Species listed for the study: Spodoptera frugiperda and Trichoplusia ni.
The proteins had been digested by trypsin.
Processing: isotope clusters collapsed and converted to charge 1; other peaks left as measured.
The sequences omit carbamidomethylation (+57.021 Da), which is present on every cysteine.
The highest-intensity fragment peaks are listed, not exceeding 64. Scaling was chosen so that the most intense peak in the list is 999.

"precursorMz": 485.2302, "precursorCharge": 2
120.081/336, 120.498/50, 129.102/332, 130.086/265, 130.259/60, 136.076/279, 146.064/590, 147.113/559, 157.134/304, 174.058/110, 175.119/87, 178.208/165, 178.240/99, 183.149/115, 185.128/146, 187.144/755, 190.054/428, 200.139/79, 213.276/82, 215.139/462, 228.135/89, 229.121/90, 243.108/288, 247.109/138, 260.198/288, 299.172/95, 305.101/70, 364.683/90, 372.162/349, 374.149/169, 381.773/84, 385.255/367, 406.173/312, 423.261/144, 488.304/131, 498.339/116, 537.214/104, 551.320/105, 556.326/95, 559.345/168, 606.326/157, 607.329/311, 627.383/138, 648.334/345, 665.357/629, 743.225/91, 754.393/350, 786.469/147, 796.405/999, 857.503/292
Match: [+42.0106]-MMNQYIK
Estimated probability: 0.99
Mods: acetylation on the N-terminus
Chemical formula: C42H68N10O12S2
Calculated monoisotopic mass: 968.4460 Da
Bond coverage: 6 of 6
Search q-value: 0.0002
Fragment assignments: y1 = 147.113, y2 = 260.198, y3 = 423.261, y4 = 551.320, y5 = 665.357, y6 = 796.405, b1 = 174.058, b2 = 305.101, y1-H2O = 129.102, y1-NH3 = 130.086, y5-NH3 = 648.334, a1 = 146.064, internal MNQ = 374.149, internal NQY = 406.173, internal MNQY = 537.214, imm(Y) = 136.076